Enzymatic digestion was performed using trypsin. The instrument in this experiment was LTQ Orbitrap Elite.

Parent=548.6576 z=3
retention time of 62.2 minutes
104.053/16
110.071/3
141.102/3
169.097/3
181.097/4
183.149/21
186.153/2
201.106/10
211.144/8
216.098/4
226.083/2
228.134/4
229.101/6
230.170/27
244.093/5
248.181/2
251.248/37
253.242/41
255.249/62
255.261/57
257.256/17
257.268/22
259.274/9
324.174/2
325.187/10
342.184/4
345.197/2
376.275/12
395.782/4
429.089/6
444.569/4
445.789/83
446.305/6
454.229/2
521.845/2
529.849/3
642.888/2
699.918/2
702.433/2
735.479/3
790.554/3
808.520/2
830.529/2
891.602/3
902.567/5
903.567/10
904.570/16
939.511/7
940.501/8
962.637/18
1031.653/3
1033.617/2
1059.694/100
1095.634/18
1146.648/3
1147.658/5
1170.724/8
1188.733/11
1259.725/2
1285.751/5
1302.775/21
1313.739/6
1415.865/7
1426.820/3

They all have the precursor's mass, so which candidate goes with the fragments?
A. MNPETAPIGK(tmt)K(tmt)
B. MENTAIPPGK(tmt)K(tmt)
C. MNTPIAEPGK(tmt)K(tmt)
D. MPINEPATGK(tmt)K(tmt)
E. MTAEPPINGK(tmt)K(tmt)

It is D, MPINEPATGK(tmt)K(tmt). Matched b and y fragment ions: 3 for A, 3 for B, 3 for C, 12 for D and 3 for E.

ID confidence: 99%
What each peak is: 1059.69 [y6], 230.17 [whole tag], 1302.78 [y8], 962.64 [y5], 104.05 [immonium M], 376.28 [y1], 1188.73 [y7], 325.19 [int PIN], 201.11 [a2], 1170.72 [y7-H2O], 1415.87 [y9], 229.10 [b2], 446.31 [y4²⁺], 1285.75 [y8-NH3], 395.78 [y3²⁺], 342.18 [b3], 891.60 [y4], 790.55 [y3], 454.23 [int PINE], 699.92 [y9-NH3²⁺], 324.17 [b3-H2O], 642.89 [y8-H2O²⁺]